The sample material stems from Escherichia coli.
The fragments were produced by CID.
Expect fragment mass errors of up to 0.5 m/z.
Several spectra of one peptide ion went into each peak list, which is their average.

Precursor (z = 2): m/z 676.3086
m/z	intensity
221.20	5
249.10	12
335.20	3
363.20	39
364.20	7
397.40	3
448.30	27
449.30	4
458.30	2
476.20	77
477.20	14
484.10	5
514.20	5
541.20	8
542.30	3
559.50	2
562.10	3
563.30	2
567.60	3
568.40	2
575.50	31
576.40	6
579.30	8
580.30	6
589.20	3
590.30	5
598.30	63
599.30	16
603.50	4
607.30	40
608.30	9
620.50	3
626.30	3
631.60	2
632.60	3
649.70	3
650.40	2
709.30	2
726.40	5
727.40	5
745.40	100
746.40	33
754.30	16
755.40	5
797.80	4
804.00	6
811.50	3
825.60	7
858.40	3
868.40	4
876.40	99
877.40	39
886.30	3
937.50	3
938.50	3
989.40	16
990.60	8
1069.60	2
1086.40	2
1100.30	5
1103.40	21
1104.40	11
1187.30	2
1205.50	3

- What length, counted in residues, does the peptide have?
  Residue count: 12.

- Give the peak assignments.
  y4 (484.10); y5 +G (541.20); y6 +G (598.30); y7 +F (745.40); y8 +M (876.40); y9 +L (989.40); y10 +N (1103.40); b2 +Q(-17.03)H (249.10); b3 +N (363.20); b4 +L (476.20); b5 +M (607.30); b6 +F (754.30); b7 +G (811.50); b8 +G (868.40); b11 +SYS (1205.50); y7-H2O (727.40); y8-H2O (858.40); y10-NH3 (1086.40); b4-H2O (458.30); b5-H2O (589.20); b5-NH3 (590.30); b9-H2O (937.50); a2 (221.20); a3 (335.20); a4 (448.30); a5 (579.30); b3 M+1 (364.20); b4 M+1 (477.20); y5 M+1 (542.30); y6 M+1 (599.30); b5 M+1 (608.30); y7 M+1 (746.40); b6 M+1 (755.40); y8 M+1 (877.40); y9 M+1 (990.60); y10 M+1 (1104.40)

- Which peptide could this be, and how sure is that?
  Q(-17.03)HNLMFGGSYSK (99%)

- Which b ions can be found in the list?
  b2, b3, b4, b5, b6, b7, b8 and b11.

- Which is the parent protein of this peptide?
  Hydroxamate siderophore receptor FhuE (fhuE, P16869), residues 396 to 407.